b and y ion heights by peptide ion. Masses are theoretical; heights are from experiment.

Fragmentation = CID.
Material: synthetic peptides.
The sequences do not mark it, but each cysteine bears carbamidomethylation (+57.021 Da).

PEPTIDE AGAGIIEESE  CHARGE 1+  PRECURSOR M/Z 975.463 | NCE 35
364.135 (rel. int. 20) = y3
370.208 (rel. int. 130) = b5
483.293 (rel. int. 300) = b6
493.178 (rel. int. 40) = y4
606.262 (rel. int. 260) = y5
612.335 (rel. int. 310) = b7
719.346 (rel. int. 30) = y6
741.378 (rel. int. 859) = b8
776.367 (rel. int. 90) = y7
828.410 (rel. int. 999) = b9
847.404 (rel. int. 100) = y8
904.426 (rel. int. 30) = y9

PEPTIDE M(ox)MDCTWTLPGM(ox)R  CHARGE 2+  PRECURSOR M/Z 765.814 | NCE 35
279.083 (rel. int. 22) = b2
322.154 (rel. int. 43) = y2
394.110 (rel. int. 43) = b3
476.229 (rel. int. 999) = y4
489.247 (rel. int. 43) = y8 2+
554.141 (rel. int. 22) = b4
589.313 (rel. int. 196) = y5
655.188 (rel. int. 43) = b5
690.360 (rel. int. 239) = y6
692.296 (rel. int. 43) = y11 2+
841.268 (rel. int. 87) = b6
876.440 (rel. int. 65) = y7
942.315 (rel. int. 87) = b7
977.487 (rel. int. 43) = y8
1055.400 (rel. int. 413) = b8
1137.518 (rel. int. 22) = y9
1152.452 (rel. int. 109) = b9
1209.474 (rel. int. 22) = b10
1252.545 (rel. int. 43) = y10
1356.509 (rel. int. 87) = b11

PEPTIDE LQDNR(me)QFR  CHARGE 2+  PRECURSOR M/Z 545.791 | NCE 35
175.119 (rel. int. 40) = y1
242.150 (rel. int. 40) = b2
322.187 (rel. int. 30) = y2
357.177 (rel. int. 10) = b3
367.706 (rel. int. 999) = y5 2+
425.220 (rel. int. 130) = y6 2+
450.246 (rel. int. 80) = y3
458.735 (rel. int. 10) = b7 2+
471.220 (rel. int. 20) = b4
489.249 (rel. int. 40) = y7 2+
641.337 (rel. int. 20) = b5
769.395 (rel. int. 20) = b6
849.433 (rel. int. 20) = y6
916.464 (rel. int. 80) = b7

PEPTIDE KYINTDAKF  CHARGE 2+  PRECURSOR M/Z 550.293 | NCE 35
166.086 (rel. int. 60) = y1
292.166 (rel. int. 60) = b2
294.181 (rel. int. 90) = y2
365.218 (rel. int. 689) = y3
403.706 (rel. int. 10) = b7 2+
405.250 (rel. int. 150) = b3
467.753 (rel. int. 100) = b8 2+
480.245 (rel. int. 40) = y4
486.245 (rel. int. 10) = y8 2+
519.293 (rel. int. 60) = b4
581.293 (rel. int. 50) = y5
620.340 (rel. int. 40) = b5
695.336 (rel. int. 130) = y6
735.367 (rel. int. 999) = b6
806.404 (rel. int. 629) = b7
808.420 (rel. int. 270) = y7
934.499 (rel. int. 210) = b8
971.483 (rel. int. 450) = y8

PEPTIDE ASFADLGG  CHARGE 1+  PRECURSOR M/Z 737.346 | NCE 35
306.145 (rel. int. 10) = b3
361.172 (rel. int. 10) = y4
377.182 (rel. int. 30) = b4
432.209 (rel. int. 20) = y5
492.209 (rel. int. 160) = b5
579.277 (rel. int. 100) = y6
605.293 (rel. int. 999) = b6
662.314 (rel. int. 519) = b7

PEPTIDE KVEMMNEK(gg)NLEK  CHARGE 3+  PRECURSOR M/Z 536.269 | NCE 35
195.123 (rel. int. 20) = y3 2+
228.171 (rel. int. 70) = b2
276.155 (rel. int. 230) = y2
310.151 (rel. int. 30) = b5 2+
357.213 (rel. int. 250) = b3
367.172 (rel. int. 30) = b6 2+
373.214 (rel. int. 370) = y5 2+
389.239 (rel. int. 230) = y3
431.694 (rel. int. 70) = b7 2+
437.735 (rel. int. 180) = y6 2+
488.254 (rel. int. 490) = b4
494.757 (rel. int. 400) = y7 2+
503.282 (rel. int. 999) = y4
552.762 (rel. int. 100) = b8 2+
560.277 (rel. int. 160) = y8 2+
609.784 (rel. int. 629) = b9 2+
619.294 (rel. int. 460) = b5
625.797 (rel. int. 410) = y9 2+
666.326 (rel. int. 290) = b10 2+
690.318 (rel. int. 500) = y10 2+
730.847 (rel. int. 929) = b11 2+
733.337 (rel. int. 290) = b6
739.853 (rel. int. 799) = y11 2+
745.420 (rel. int. 609) = y5
862.380 (rel. int. 200) = b7
874.463 (rel. int. 200) = y6
988.506 (rel. int. 80) = y7
1104.518 (rel. int. 60) = b8
1119.546 (rel. int. 10) = y8